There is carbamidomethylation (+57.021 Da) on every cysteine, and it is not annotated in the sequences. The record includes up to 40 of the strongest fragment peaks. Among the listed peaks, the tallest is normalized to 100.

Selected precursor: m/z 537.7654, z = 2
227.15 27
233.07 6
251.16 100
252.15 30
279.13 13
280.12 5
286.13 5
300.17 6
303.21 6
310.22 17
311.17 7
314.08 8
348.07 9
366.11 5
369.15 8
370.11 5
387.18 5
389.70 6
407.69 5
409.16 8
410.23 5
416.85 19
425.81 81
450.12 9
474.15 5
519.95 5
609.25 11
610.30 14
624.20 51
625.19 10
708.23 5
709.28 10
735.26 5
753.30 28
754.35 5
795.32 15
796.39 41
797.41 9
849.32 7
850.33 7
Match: (-17.03)-QIPESSFAGR
Confidence: very high
Chemical formula: C47H71N13O16; Intensity explained: 34%; Bonds covered: 5 of 9; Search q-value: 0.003; Organism: Bacillus subtilis; Precursor neutral mass: 1073.516 Da; Residues whose order the peaks leave open: Q1-I2, A8-R10
Fragment assignments: 286.13 [y3-NH3], 303.21 [y3], 416.85 [y8-H2O 2+], 425.81 [y8 2+], 450.12 [y4], 624.20 [y6], 735.26 [y7-H2O], 753.30 [y7], 850.33 [y8]

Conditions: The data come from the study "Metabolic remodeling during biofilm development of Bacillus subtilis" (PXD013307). The sample originates from Bacillus subtilis subsp. subtilis NCIB 3610 = ATCC 6051 = DSM 10. Sample details: strain: NCIB 3610; material: pellicle biofilm cells; time: 28 h. Enzyme: trypsin. The fragments were produced by HCD. The fragment scans are low resolution (about ±0.5 m/z).